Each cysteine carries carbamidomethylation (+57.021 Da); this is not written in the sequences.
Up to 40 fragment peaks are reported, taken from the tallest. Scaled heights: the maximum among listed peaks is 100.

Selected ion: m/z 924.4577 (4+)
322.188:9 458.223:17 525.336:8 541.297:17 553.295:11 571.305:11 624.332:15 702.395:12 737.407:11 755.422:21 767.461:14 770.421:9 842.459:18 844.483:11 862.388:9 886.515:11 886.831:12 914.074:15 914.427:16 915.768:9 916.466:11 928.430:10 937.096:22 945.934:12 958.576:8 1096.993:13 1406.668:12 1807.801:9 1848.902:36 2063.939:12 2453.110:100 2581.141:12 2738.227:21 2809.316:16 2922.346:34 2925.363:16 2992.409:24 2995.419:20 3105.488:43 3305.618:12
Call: TSSLSILAIAGVEPYQEKPGEEYM[Oxidation]NEAQLAHFR
Chance of being right: 0.90
Also possible: none in contention
Error: +0.9 ppm | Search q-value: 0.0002 | Observed mass: 3693.802 Da | Residues the ladder does not order: T1-L7, G11-E13, P14-Y15, Q16-K18, P19-E26, A27-H31, F32-R33
Annotated peaks: 322.188 [y2], 458.223 [b5-H2O], 571.305 [b6-H2O], 702.395 [b7], 755.422 [b8-H2O], 842.459 [y7], 886.515 [b9], 937.096 [y24^3], 1096.993 [y18^2], 1807.801 [y15], 2453.110 [y20], 2738.227 [y23], 2809.316 [y24], 2922.346 [y25]

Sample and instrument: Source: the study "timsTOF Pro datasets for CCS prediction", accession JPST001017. Organism: Escherichia coli. Conditions of this sample: run type: fraction series; extract: tryptic digest, SCX StageTip fractionation; fraction: SCX fraction 2. Protease for the digest: trypsin. MS instrument: timsTOF Pro.